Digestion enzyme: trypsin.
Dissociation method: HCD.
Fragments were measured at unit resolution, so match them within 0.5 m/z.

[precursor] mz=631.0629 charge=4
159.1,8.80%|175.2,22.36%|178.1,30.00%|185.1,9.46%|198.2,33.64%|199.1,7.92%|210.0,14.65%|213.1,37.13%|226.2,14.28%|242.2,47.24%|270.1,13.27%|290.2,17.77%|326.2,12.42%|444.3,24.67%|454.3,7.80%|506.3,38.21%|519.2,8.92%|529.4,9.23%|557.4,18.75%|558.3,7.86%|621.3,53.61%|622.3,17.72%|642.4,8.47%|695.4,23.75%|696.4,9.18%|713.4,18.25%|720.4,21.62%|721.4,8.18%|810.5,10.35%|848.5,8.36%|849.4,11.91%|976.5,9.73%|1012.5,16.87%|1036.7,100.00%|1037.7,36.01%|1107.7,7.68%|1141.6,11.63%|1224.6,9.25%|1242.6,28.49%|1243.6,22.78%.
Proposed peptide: [Carbamidomethyl]-VLKEDALPDLKTEYEVDSEDR
P(correct): 0.60
Competing matches: VLKE[Carbamidomethyl]DALPDLKTEYEVDSEDR (0.05); VLKED[Carbamidomethyl]ALPDLKTEYEVDSEDR (0.05); none of these (0.30)
Too few site-determining ions to place the modification firmly.
Observed mass: 2520.222 Da
Assigned peaks, taking the likeliest candidate: y1 at 175.2; a2 at 242.2; b2 at 270.1; y2 at 290.2; y4 at 506.3; y5 at 621.3; y5 13C at 622.3; b5 at 642.4; b6-H2O at 695.4; b6 at 713.4; y6 at 720.4; y6 13C at 721.4; y14++ at 848.5; y7 at 849.4; y8 at 1012.5; b19-H2O++ at 1107.7; y9 at 1141.6; y10 at 1242.6; y10 13C at 1243.6